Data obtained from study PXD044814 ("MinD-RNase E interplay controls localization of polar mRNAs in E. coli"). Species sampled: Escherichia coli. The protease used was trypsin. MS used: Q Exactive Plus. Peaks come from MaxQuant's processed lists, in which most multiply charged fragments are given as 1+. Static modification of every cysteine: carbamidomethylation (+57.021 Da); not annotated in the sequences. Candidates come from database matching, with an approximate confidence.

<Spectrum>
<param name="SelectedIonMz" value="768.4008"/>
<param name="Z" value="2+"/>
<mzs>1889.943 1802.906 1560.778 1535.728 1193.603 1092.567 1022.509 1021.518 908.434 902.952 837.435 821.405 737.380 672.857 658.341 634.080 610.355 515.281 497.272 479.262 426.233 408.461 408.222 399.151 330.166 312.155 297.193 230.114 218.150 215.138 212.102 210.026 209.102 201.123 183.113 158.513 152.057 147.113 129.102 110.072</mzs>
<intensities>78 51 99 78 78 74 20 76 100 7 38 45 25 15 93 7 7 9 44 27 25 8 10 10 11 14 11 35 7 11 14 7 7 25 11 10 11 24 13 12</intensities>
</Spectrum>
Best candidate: AGTLTALSYPADDIK (confident, 99%)
Modifications: none; Elemental formula: C68H110N16O24; Calculated mass: 1534.7879 Da; Backbone bonds with an ion: 8 of 14; Taxon: Escherichia coli; Observed mass: 1534.787 Da
Marked peaks: y1-H2O = 129.10 | y1 = 147.11 | int. LS-H2O = 183.11 | int. LS = 201.12 | b3-H2O = 212.10 | int. TL = 215.14 | b3 = 230.11 | int. PADD = 399.15 | b5-H2O = 426.23 | b6-H2O = 497.27 | b6 = 515.28 | b7-H2O = 610.36 | y6 = 658.34 | y7 = 821.41 | y8 = 908.43 | y9 = 1021.52 | y10 = 1092.57 | y11 = 1193.60